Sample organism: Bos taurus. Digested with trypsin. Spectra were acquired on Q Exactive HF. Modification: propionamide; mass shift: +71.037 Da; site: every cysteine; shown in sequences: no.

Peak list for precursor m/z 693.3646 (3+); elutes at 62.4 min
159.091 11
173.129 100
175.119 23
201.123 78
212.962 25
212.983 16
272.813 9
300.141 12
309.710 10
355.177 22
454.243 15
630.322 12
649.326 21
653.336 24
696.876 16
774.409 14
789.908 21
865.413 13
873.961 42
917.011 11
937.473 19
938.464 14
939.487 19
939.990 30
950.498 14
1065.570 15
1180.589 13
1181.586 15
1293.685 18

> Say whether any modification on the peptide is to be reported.
No, none.

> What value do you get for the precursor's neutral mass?
2077.072 Da, which is the difference m/z − 1.00728 multiplied by 3.

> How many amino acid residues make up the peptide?
The peptide has 18 residues.

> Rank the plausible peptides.
#1 TVMPAWVIDKYGSNEVLR, probability 0.99

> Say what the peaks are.
159.09 -> imm. W, 173.13 -> a2, 175.12 -> y1, 201.12 -> b2, 355.18 -> int(PAW), 454.24 -> int(PAWV), 696.88 -> y12 2+, 774.41 -> y7, 789.91 -> y13 2+, 873.96 -> y15 2+, 937.47 -> y8, 939.49 -> y16 2+, 939.99 -> y16 2+ isotope, 1065.57 -> y9, 1180.59 -> y10, 1181.59 -> y10 isotope, 1293.69 -> y11